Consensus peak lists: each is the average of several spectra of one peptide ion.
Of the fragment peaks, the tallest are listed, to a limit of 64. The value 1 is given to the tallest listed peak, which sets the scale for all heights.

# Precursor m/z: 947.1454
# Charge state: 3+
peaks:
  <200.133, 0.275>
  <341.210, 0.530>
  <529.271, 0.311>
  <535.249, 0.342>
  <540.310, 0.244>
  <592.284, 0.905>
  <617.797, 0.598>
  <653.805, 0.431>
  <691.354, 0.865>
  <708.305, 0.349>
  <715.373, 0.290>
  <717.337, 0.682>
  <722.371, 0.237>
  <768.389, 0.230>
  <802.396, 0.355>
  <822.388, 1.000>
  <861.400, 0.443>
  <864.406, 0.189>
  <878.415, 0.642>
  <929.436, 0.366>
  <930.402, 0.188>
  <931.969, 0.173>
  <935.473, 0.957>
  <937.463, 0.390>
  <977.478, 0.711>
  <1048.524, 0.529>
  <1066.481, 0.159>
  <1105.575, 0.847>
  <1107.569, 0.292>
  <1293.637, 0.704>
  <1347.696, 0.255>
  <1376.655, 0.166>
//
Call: NILYTDSAVAGEAAGIGMGLLMVGTASEK
Match confidence: probable, 90%
Close rivals: nothing close
PTMs: none
Monoisotopic mass: 2838.4143 Da
Matched intensity: 54%
Bond coverage: 10 of 28
Order not shown by the fragments: N1-L3, Y4-A8, G11-A14, G15-I16, G17-L20, G24-K29
Fragment matches:
y8 822.388
y9 935.473
y6 592.284
y7 691.354
b9 977.478
y13 1293.637
b8 878.415
b3 341.210
b10 1048.524
b8-NH3 861.400
a2 200.133
y20^2 931.969
b14 1376.655

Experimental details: The biological material was derived from Zea mays. Frag. method: CID.